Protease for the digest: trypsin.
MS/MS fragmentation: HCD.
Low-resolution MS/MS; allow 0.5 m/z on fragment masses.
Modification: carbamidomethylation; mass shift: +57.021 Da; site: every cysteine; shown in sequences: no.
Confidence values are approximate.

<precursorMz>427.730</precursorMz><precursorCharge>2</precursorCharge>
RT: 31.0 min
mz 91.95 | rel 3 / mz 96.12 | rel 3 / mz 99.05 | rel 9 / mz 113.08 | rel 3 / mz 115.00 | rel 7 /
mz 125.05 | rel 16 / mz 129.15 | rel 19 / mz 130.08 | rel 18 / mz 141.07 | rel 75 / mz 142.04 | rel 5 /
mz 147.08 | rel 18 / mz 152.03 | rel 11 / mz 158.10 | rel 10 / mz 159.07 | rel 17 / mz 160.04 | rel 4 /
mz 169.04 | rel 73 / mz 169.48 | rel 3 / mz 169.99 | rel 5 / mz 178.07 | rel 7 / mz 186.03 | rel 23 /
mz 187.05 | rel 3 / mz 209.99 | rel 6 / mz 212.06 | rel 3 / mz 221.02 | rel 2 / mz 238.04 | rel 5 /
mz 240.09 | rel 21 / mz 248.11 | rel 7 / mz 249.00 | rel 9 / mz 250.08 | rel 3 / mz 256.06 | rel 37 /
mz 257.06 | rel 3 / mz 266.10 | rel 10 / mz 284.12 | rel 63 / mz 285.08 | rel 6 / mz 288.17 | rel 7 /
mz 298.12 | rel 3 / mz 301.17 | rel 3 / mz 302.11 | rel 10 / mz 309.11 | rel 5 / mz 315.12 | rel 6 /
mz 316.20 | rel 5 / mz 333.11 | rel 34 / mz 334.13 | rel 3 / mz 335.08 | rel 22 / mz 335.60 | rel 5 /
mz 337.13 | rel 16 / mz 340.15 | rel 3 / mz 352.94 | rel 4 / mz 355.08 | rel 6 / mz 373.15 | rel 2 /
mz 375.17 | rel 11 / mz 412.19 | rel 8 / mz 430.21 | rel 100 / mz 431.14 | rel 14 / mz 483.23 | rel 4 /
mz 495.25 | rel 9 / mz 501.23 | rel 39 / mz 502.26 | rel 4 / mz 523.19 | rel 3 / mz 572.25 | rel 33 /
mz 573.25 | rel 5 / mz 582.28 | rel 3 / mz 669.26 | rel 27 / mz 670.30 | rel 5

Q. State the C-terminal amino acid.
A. K (lysine).

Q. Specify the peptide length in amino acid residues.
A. 8 residues in total.

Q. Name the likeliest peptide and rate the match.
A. ANPAAPWK
Certainty: 99%

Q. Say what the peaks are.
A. y1-H2O = 129.15 | y1 = 147.08 | a2 = 158.10 | imm(W) = 159.07 | b2-NH3 = 169.04 | b2 = 186.03 | b3-NH3 = 266.10 | y2-H2O = 315.12 | y2 = 333.11 | y6++ = 335.08 | b4-NH3 = 337.13 | y3-H2O = 412.19 | y3 = 430.21 | y3 isotope = 431.14 | y4-H2O = 483.23 | y4 = 501.23 | y4 isotope = 502.26 | y5 = 572.25 | y5 isotope = 573.25 | y6 = 669.26 | y6 isotope = 670.30

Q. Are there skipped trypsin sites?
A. There are none.

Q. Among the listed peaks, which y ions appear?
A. y1, y2, y3, y4, y5 and y6.